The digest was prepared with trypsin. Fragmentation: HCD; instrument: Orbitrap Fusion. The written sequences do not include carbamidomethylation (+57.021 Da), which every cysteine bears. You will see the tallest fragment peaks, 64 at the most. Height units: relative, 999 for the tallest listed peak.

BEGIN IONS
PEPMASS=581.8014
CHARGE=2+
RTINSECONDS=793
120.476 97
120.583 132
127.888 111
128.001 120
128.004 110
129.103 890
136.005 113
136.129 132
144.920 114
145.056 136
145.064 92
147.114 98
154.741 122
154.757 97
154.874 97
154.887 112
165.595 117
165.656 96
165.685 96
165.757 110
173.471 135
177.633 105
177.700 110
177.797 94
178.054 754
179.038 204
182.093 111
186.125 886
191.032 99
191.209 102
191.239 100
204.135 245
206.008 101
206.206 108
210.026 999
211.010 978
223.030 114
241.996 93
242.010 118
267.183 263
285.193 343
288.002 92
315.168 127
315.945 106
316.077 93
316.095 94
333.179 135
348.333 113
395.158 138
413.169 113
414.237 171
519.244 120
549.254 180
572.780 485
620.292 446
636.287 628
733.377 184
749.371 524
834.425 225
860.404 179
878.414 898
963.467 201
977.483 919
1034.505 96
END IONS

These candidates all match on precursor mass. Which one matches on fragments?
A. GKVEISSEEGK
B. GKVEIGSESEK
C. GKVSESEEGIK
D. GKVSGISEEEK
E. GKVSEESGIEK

GKVEISSEEGK, labeled A.

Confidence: confident
Fragment annotation: 147.114 (y1 +K); 204.135 (y2 +G); 333.179 (y3 +E); 549.254 (y5 +SE); 636.287 (y6 +S); 749.371 (y7 +I); 878.414 (y8 +E); 977.483 (y9 +V); 186.125 (b2 +GK); 285.193 (b3 +V); 414.237 (b4 +E); 129.103 (y1-H2O); 315.168 (y3-H2O); 860.404 (y8-H2O); 267.183 (b3-H2O)